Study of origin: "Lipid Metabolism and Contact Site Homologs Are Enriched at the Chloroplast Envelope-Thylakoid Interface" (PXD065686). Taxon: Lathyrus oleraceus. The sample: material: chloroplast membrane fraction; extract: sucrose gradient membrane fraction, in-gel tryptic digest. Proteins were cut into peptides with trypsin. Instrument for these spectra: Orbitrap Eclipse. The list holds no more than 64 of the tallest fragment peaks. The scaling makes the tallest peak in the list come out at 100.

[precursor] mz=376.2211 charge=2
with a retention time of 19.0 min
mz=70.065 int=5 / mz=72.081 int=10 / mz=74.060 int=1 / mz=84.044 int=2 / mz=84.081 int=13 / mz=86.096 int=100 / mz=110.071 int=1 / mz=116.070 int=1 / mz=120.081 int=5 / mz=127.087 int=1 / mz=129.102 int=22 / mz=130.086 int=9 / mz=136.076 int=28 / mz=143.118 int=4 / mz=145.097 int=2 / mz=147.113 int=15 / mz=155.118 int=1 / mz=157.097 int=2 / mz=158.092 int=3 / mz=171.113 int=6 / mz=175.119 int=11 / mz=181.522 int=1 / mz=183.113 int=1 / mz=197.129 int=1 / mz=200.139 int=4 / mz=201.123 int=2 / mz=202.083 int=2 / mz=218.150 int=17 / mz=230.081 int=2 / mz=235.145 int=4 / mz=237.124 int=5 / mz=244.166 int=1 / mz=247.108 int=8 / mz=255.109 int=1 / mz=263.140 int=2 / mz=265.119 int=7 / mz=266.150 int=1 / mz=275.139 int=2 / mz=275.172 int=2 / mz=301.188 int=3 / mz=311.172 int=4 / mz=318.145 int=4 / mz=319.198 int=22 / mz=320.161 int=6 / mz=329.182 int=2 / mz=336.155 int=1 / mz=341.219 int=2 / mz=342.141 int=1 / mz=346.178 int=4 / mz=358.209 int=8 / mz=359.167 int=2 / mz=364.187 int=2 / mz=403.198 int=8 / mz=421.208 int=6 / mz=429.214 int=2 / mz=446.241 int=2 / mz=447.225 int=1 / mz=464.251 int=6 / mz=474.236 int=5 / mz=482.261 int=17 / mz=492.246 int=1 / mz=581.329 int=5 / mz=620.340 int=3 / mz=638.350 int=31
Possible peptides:
1. IGVYTAK: confident
Mods: none | Matched intensity: 81% | Backbone bonds with an ion: 6 of 6 | Species: Pisum sativum | Precursor neutral mass: 750.428 Da | Stretches of unproven order: none
Annotation:
mz=70.065 int=5 ? / mz=72.081 int=10 imm. V / mz=74.060 int=1 imm. T / mz=84.044 int=2 ? / mz=84.081 int=13 imm. K-NH3 / mz=86.096 int=100 imm. L/I / mz=110.071 int=1 ? / mz=116.070 int=1 ? / mz=120.081 int=5 ? / mz=127.087 int=1 ? / mz=129.102 int=22 y1-H2O / mz=130.086 int=9 y1-NH3 / mz=136.076 int=28 imm. Y / mz=143.118 int=4 a2 / mz=145.097 int=2 ? / mz=147.113 int=15 y1 / mz=155.118 int=1 ? / mz=157.097 int=2 GV internal / mz=158.092 int=3 ? / mz=171.113 int=6 b2 / mz=175.119 int=11 ? / mz=181.522 int=1 ? / mz=183.113 int=1 ? / mz=197.129 int=1 ? / mz=200.139 int=4 y2-H2O / mz=201.123 int=2 y2-NH3 / mz=202.083 int=2 ? / mz=218.150 int=17 y2 / mz=230.081 int=2 ? / mz=235.145 int=4 VY-CO internal / mz=237.124 int=5 YT-CO internal / mz=244.166 int=1 ? / mz=247.108 int=8 YT-H2O internal / mz=255.109 int=1 ? / mz=263.140 int=2 VY internal / mz=265.119 int=7 YT internal / mz=266.150 int=1 ? / mz=275.139 int=2 ? / mz=275.172 int=2 ? / mz=301.188 int=3 y3-H2O / mz=311.172 int=4 ? / mz=318.145 int=4 YTA-H2O internal / mz=319.198 int=22 y3 / mz=320.161 int=6 GVY internal / mz=329.182 int=2 ? / mz=336.155 int=1 YTA internal / mz=341.219 int=2 ? / mz=342.141 int=1 ? / mz=346.178 int=4 VYT-H2O internal / mz=358.209 int=8 ? / mz=359.167 int=2 ? / mz=364.187 int=2 VYT internal / mz=403.198 int=8 ? / mz=421.208 int=6 GVYT internal / mz=429.214 int=2 ? / mz=446.241 int=2 ? / mz=447.225 int=1 ? / mz=464.251 int=6 y4-H2O / mz=474.236 int=5 ? / mz=482.261 int=17 y4 / mz=492.246 int=1 ? / mz=581.329 int=5 y5 / mz=620.340 int=3 y6-H2O / mz=638.350 int=31 y6